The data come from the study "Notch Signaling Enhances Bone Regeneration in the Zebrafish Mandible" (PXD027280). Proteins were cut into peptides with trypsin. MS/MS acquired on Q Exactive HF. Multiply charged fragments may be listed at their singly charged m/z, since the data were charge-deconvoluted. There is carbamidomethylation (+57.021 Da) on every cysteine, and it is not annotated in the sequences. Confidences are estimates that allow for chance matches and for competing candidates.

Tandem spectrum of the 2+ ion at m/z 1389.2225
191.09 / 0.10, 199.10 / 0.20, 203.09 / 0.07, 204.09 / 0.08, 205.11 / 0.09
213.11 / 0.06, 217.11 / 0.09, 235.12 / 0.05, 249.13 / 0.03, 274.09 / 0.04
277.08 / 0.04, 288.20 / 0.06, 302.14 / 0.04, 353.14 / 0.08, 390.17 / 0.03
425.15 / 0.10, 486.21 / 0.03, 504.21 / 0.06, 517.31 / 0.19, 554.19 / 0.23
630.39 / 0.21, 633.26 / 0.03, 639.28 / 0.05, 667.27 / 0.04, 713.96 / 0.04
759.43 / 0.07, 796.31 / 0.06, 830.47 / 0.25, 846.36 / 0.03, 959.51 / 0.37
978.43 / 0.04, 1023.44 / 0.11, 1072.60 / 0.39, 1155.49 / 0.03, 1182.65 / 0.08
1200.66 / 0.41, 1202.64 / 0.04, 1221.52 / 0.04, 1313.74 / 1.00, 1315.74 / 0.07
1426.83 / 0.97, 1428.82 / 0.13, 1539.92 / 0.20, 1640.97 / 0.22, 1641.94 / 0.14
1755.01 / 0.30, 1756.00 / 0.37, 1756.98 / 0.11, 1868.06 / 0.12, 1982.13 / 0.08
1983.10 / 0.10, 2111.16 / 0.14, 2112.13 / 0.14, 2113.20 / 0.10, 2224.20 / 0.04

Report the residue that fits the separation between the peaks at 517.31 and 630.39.
Gap of 113.08 observed, consistent with residue mass 113.08 for leucine or isoleucine (L/I).

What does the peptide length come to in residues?
A total of 23 residues.

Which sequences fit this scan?
* YNM[Oxidation]EIENLNTIILQLEAELTQLR	0.99

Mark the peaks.
| m/z | ion |
|---|---|
| 277.08 | int. M[Oxidation]E |
| 288.20 | y2 |
| 390.17 | int. M[Oxidation]EI |
| 425.15 | b3 |
| 504.21 | int. NM[Oxidation]EI |
| 517.31 | y4 |
| 554.19 | b4 |
| 630.39 | y5 |
| 639.28 | a5 |
| 667.27 | b5 |
| 759.43 | y6 |
| 796.31 | b6 |
| 830.47 | y7 |
| 846.36 | b7-CH4SO |
| 959.51 | y8 |
| 1023.44 | b8 |
| 1072.60 | y9 |
| 1182.65 | y10-H2O |
| 1200.66 | y10 |
| 1221.52 | b10-NH3 |
| 1313.74 | y11 |
| 1426.83 | y12 |
| 1539.92 | y13 |
| 1640.97 | y14 |
| 1755.01 | y15 |
| 1868.06 | y16 |
| 1982.13 | y17 |
| 2111.16 | y18 |